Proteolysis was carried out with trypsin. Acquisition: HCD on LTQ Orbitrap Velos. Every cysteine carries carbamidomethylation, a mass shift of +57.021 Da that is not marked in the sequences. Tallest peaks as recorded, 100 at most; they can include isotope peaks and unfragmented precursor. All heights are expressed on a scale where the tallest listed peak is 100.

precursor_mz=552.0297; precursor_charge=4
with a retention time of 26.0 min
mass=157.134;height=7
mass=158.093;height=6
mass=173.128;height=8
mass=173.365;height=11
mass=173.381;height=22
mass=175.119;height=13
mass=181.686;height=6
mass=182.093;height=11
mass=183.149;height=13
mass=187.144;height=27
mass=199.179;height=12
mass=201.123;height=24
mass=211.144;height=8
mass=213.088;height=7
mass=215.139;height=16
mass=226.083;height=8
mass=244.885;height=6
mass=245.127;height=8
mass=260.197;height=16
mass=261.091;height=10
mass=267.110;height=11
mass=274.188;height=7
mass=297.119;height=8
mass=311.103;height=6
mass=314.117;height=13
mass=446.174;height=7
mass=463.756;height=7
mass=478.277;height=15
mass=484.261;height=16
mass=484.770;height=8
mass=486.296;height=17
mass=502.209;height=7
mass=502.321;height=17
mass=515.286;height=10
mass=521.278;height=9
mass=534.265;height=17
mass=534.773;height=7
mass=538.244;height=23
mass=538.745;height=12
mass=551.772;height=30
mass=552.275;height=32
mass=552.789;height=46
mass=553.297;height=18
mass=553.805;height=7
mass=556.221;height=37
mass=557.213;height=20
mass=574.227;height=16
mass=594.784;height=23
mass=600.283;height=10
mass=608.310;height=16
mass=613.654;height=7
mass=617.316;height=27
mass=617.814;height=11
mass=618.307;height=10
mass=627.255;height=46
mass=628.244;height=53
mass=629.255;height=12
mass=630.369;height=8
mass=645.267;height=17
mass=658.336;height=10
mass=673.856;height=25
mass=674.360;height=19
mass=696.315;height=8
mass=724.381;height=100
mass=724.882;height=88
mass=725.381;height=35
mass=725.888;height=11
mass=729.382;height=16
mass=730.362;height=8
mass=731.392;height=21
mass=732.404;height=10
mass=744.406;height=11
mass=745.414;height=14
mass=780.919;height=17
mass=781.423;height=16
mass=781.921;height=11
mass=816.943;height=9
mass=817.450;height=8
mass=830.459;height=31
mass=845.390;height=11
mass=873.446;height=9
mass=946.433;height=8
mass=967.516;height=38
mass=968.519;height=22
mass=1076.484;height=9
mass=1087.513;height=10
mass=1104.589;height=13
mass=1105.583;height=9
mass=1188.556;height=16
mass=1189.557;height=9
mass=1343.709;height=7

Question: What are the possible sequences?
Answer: QAMENALTIEHHVNDELLK [confident]

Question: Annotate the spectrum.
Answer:
- b2-H2O, 182.09
- y3^2, 187.14
- int LT, 215.14
- y2, 260.20
- int ME, 261.09
- int EH, 267.11
- b3-NH3, 314.12
- y8^2, 484.26
- y4, 502.32
- b5-H2O, 556.22
- b5, 574.23
- y10-H2O^2, 608.31
- y10^2, 617.32
- y10^2 iso1, 617.81
- b6-H2O, 627.26
- b6-NH3, 628.24
- b6, 645.27
- y11^2, 673.86
- y11^2 iso1, 674.36
- y12^2, 724.38
- y12^2 iso1, 724.88
- y12^2 iso2, 725.38
- y12^2 iso3, 725.89
- y6, 731.39
- y13^2, 780.92
- y13^2 iso1, 781.42
- y13^2 iso2, 781.92
- y7, 830.46
- y8, 967.52
- y8 iso1, 968.52
- y9, 1104.59
- y9 iso1, 1105.58